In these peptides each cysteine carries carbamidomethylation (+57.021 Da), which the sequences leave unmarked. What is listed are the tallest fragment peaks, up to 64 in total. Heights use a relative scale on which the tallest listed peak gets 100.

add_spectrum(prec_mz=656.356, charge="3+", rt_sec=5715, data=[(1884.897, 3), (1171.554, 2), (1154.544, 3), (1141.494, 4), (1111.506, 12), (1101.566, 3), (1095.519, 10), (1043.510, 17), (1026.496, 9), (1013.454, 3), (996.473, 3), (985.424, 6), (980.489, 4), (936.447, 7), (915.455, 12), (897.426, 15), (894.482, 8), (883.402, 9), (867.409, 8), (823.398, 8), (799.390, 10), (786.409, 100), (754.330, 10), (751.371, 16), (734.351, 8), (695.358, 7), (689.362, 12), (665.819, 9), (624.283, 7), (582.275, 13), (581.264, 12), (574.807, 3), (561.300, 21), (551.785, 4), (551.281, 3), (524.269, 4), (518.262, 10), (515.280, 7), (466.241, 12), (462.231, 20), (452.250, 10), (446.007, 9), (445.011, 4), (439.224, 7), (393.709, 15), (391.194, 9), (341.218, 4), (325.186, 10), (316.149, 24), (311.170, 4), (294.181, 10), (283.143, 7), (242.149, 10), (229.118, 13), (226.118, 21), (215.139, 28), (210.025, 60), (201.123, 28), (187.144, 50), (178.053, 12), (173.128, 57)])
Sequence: TLLGALNLQQEPQVATDR
ID confidence: 0.99
Modified residues: none
Chemical formula: C84H143N25O29
Share of listed intensity explained: 39%
Cleavages seen: 8 of 17
Protein match: Dorsalin-1 (LOC106568506, A0A1S3LUZ4)
Taxon: Salmo salar
Observed mass: 1966.046 Da
Order taken from the database: T1-L2, L3-Q9, T16-R18
Interpreted peaks: 391.194 -> y3, 462.231 -> y4, 561.300 -> y5, 689.362 -> y6, 786.409 -> y7, 393.709 -> y7++, 915.455 -> y8, 1043.510 -> y9, 215.139 -> b2, 1026.496 -> y9-NH3, 1154.544 -> y10-NH3, 187.144 -> a2, 242.149 -> int(LGA), 325.186 -> int(PQV), 341.218 -> int(LNL)

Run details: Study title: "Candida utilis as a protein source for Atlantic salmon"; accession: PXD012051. The analysed material came from Salmo salar. Conditions of this sample: material: blood plasma. Digestion of the proteins employed trypsin. Instrument used: Q Exactive.